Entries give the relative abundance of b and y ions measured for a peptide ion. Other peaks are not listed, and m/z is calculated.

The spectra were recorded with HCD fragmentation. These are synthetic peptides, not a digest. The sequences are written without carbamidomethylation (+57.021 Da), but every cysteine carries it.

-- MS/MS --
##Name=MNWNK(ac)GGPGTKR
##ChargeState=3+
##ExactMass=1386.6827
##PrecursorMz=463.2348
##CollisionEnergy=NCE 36
mz=175.119 | height=500 | ann=y1
mz=246.091 | height=170 | ann=b2
mz=279.672 | height=230 | ann=y5^2
mz=303.214 | height=90 | ann=y2
mz=308.182 | height=140 | ann=y6^2
mz=336.693 | height=90 | ann=y7^2
mz=404.262 | height=80 | ann=y3
mz=421.746 | height=160 | ann=y8^2
mz=461.283 | height=400 | ann=y4
mz=478.767 | height=150 | ann=y9^2
mz=546.213 | height=40 | ann=b4
mz=558.336 | height=440 | ann=y5
mz=571.807 | height=50 | ann=y10^2
mz=615.357 | height=410 | ann=y6
mz=628.828 | height=30 | ann=y11^2
mz=672.379 | height=1000 | ann=y7
mz=842.484 | height=390 | ann=y8
mz=956.527 | height=400 | ann=y9

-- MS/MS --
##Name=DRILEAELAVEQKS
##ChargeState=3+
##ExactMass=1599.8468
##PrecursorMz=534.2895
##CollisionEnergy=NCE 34
mz=106.050 | height=280 | ann=y1
mz=234.145 | height=240 | ann=y2
mz=272.135 | height=30 | ann=b2
mz=295.661 | height=50 | ann=y5^2
mz=314.177 | height=40 | ann=b5^2
mz=349.695 | height=30 | ann=b6^2
mz=362.203 | height=130 | ann=y3
mz=385.219 | height=70 | ann=b3
mz=414.217 | height=90 | ann=b7^2
mz=470.759 | height=30 | ann=b8^2
mz=491.246 | height=230 | ann=y4
mz=498.303 | height=150 | ann=b4
mz=506.277 | height=170 | ann=b9^2
mz=590.314 | height=350 | ann=y5
mz=627.346 | height=370 | ann=b5
mz=661.352 | height=310 | ann=y6
mz=698.383 | height=420 | ann=b6
mz=774.436 | height=130 | ann=y7
mz=827.426 | height=1000 | ann=b7
mz=940.510 | height=160 | ann=b8
mz=1011.547 | height=130 | ann=b9

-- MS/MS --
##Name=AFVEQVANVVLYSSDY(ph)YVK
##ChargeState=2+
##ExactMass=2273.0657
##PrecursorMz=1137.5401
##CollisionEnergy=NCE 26
mz=147.113 | height=60 | ann=y1
mz=219.113 | height=340 | ann=b2
mz=246.181 | height=80 | ann=y2
mz=318.181 | height=400 | ann=b3
mz=409.245 | height=110 | ann=y3
mz=447.224 | height=200 | ann=b4
mz=575.282 | height=460 | ann=b5
mz=652.274 | height=120 | ann=y4
mz=674.351 | height=850 | ann=b6
mz=745.388 | height=400 | ann=b7
mz=767.301 | height=60 | ann=y5
mz=854.333 | height=360 | ann=y6
mz=859.431 | height=330 | ann=b8
mz=958.499 | height=650 | ann=b9
mz=1057.568 | height=210 | ann=b10
mz=1104.429 | height=810 | ann=y8
mz=1217.513 | height=1000 | ann=y9
mz=1316.581 | height=800 | ann=y10
mz=1415.649 | height=100 | ann=y11
mz=1529.692 | height=280 | ann=y12
mz=1600.729 | height=260 | ann=y13

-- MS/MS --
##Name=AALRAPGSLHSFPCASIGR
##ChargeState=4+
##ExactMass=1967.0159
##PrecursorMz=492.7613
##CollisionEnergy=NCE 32
mz=143.081 | height=60 | ann=b2
mz=173.116 | height=10 | ann=y3^2
mz=175.119 | height=130 | ann=y1
mz=216.632 | height=30 | ann=y4^2
mz=232.140 | height=390 | ann=y2
mz=345.224 | height=390 | ann=y3
mz=380.692 | height=80 | ann=y7^2
mz=403.556 | height=10 | ann=b12^3
mz=412.267 | height=30 | ann=b4
mz=432.257 | height=1000 | ann=y4
mz=483.304 | height=50 | ann=b5
mz=487.780 | height=270 | ann=b10^2
mz=503.294 | height=690 | ann=y5
mz=531.296 | height=560 | ann=b11^2
mz=604.830 | height=490 | ann=b12^2
mz=609.321 | height=40 | ann=y17^3
mz=633.000 | height=30 | ann=y18^3
mz=637.378 | height=10 | ann=b7
mz=653.357 | height=140 | ann=b13^2
mz=663.324 | height=110 | ann=y6
mz=724.410 | height=40 | ann=b8
mz=733.372 | height=160 | ann=b14^2
mz=743.367 | height=20 | ann=y14^2
mz=760.377 | height=120 | ann=y7
mz=768.891 | height=30 | ann=b15^2
mz=837.494 | height=210 | ann=b9
mz=974.553 | height=50 | ann=b10
mz=994.477 | height=40 | ann=y9
mz=1061.585 | height=30 | ann=b11
mz=1208.653 | height=50 | ann=b12

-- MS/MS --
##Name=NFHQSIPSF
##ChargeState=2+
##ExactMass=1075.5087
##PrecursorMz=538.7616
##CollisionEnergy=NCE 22
mz=166.086 | height=130 | ann=y1
mz=253.118 | height=50 | ann=y2
mz=350.171 | height=1000 | ann=y3
mz=364.180 | height=10 | ann=b6^2
mz=399.178 | height=10 | ann=b3
mz=412.706 | height=50 | ann=b7^2
mz=456.222 | height=40 | ann=b8^2
mz=463.255 | height=10 | ann=y4
mz=527.236 | height=50 | ann=b4
mz=614.268 | height=70 | ann=b5
mz=727.352 | height=650 | ann=b6
mz=911.437 | height=80 | ann=b8

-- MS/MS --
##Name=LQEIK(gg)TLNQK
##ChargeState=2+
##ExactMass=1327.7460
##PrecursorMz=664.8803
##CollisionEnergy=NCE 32
mz=147.113 | height=280 | ann=y1
mz=242.150 | height=950 | ann=b2
mz=275.171 | height=110 | ann=y2
mz=371.193 | height=610 | ann=b3
mz=389.214 | height=410 | ann=y3
mz=423.246 | height=140 | ann=y6^2
mz=484.277 | height=90 | ann=b4
mz=502.298 | height=250 | ann=y4
mz=603.346 | height=690 | ann=y5
mz=845.484 | height=670 | ann=y6
mz=958.568 | height=390 | ann=y7
mz=1087.611 | height=1000 | ann=y8